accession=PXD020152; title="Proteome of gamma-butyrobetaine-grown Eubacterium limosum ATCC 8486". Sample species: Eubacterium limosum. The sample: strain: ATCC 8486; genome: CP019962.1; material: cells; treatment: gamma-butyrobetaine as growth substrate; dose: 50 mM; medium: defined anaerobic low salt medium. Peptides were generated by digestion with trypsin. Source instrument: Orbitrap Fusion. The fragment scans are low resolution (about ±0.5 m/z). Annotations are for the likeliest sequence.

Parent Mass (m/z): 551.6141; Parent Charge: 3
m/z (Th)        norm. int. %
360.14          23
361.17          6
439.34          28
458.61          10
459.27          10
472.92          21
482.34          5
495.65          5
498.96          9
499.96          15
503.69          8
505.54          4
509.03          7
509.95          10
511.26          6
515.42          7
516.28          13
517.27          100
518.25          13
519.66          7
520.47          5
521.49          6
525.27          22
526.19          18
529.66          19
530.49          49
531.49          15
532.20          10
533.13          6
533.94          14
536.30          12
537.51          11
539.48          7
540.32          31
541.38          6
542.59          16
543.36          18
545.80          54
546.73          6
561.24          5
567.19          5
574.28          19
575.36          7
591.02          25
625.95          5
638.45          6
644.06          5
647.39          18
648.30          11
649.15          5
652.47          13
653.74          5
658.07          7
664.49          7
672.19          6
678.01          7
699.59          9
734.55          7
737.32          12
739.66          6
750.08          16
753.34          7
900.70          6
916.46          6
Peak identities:
mz,ion
360.14,y_3
574.28,y_5
737.32,y_6
516.28,y_8++
753.34,b_7
916.46,b_8
458.61,b_8++
540.32,b_9++
591.02,b_10++
647.39,b_11++
545.80,precursor-H2O+++
361.17,y_3 isotope
575.36,y_5 isotope
Rank 1: GKHEGLMYYTLGQR
Confidence: high, 99%
Modified residues: none
Chemical formula: C73H113N21O21S
Calculated mass: 1651.8141 Da
Intensity explained: 27%
Cleavages seen: 6 of 13
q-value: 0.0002
Measured neutral mass: 1651.820 Da
Order not shown by the fragments: G1-L6, G12-R14